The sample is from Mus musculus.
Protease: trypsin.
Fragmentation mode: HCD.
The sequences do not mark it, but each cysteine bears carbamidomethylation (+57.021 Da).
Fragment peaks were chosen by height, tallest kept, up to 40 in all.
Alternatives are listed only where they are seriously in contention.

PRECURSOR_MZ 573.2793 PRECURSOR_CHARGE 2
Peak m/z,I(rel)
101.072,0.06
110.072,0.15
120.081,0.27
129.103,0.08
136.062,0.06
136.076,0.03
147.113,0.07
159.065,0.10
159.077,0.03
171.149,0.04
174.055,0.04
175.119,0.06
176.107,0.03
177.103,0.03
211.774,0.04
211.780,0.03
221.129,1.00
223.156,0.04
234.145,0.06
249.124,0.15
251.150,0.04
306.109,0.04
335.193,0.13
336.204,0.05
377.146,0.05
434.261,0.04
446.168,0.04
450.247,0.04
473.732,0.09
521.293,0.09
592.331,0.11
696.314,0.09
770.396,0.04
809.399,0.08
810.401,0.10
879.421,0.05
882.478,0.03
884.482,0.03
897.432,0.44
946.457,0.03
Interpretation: TFSW(+31.99)ASVTSK (strong, 90%)
Molecular formula: C51H76N12O18
Calculated mass: 1144.5401 Da
Share of listed intensity explained: 68%
Bonds covered: 8 of 9
Source protein: Ras GTPase-activating protein-binding protein 1 (G3bp1, P97855)
Position in protein: 246-255
Residues the ladder does not order: T1-F2
Peaks accounted for: {"147.113": "y1", "234.145": "y2", "335.193": "y3", "434.261": "y4", "521.293": "y5", "592.331": "y6", "810.401": "y7", "897.432": "y8", "249.124": "b2", "129.103": "y1-18", "879.421": "y8-18", "221.129": "a2", "159.077": "int AS", "306.109": "int SW(+31.99)", "377.146": "int SW(+31.99)A", "120.081": "Imm-F"}